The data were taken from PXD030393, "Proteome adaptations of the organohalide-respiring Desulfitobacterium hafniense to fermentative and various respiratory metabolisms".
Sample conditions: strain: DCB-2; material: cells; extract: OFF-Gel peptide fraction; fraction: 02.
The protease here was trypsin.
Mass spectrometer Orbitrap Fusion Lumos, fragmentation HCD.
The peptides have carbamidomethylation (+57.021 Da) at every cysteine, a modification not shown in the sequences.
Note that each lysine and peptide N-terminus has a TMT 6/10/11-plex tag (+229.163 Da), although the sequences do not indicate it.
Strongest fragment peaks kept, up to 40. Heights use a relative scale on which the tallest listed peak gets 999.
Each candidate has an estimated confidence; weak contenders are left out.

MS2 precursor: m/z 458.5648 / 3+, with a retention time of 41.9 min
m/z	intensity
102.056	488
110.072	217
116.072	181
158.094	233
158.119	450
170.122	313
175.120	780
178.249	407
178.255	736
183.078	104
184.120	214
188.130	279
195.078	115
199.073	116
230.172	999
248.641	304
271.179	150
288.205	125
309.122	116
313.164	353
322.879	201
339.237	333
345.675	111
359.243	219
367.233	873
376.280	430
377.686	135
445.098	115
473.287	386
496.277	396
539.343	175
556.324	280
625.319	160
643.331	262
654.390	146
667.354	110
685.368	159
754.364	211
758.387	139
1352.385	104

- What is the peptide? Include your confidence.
  HEEEM(+15.99)NALR (99%)

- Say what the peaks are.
  102.06 -> Imm-E; 110.07 -> Imm-H; 158.09 -> y1-NH3; 175.12 -> y1; 184.12 -> b1++; 230.17 -> tag ion; 248.64 -> b2++; 271.18 -> y2-NH3; 288.21 -> y2; 313.16 -> b3++; 339.24 -> a1; 359.24 -> y3; 367.23 -> b1; 377.69 -> b4++; 473.29 -> y4; 496.28 -> b2; 556.32 -> y5-CH4SO; 625.32 -> b3; 685.37 -> y6-CH4SO; 754.36 -> b4

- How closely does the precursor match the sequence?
  The deviation from the calculated m/z of 458.5609 is +8.6 ppm.

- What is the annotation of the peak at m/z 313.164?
  The ion b3++ accounts for m/z 313.164: the first 3 residues (HEE), charge 2+.